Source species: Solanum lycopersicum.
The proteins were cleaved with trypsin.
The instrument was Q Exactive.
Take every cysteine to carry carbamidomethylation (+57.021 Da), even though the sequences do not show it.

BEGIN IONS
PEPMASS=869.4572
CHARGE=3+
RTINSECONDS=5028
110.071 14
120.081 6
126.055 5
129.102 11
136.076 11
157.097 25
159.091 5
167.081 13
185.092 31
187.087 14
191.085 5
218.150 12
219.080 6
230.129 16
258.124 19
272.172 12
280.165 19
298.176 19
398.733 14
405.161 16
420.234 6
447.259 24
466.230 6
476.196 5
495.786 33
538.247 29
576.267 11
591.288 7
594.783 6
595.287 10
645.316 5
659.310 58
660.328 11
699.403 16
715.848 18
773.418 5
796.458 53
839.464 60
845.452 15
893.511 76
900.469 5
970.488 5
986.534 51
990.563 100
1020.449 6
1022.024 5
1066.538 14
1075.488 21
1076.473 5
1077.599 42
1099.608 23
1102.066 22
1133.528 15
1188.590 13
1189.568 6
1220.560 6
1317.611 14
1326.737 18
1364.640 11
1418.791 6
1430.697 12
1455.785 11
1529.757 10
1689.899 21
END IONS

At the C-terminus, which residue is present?
Lysine [K].

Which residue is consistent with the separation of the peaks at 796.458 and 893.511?
Subtraction gives 97.053, which matches the residue mass of proline (P) (97.053).

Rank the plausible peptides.
PSLYDAYQHIELVSPPPPEAAIAK
ID confidence: secure, 99%
Alternative assignments: n/a

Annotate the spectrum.
110.071 imm. H, 129.102 y1-H2O, 136.076 imm. Y, 157.097 a2, 167.081 b2-H2O, 185.092 b2, 218.150 y2, 280.165 b3-H2O, 298.176 b3, 398.733 y8^2, 447.259 y9^2, 466.230 internal PPEAA, 495.786 y10^2, 538.247 b9^2, 576.267 b5, 594.783 b10^2, 659.310 b11^2, 699.403 y7, 715.848 b12^2, 796.458 y8, 893.511 y9, 990.563 y10, 1075.488 b9, 1077.599 y11, 1317.611 b11, 1418.791 y14, 1430.697 b12, 1529.757 b13

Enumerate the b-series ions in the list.
b2, b3, b5, b9, b10, b11, b12 and b13.

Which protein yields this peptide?
DHFR domain-containing protein (A0A3Q7EUX7), residues 376 to 399.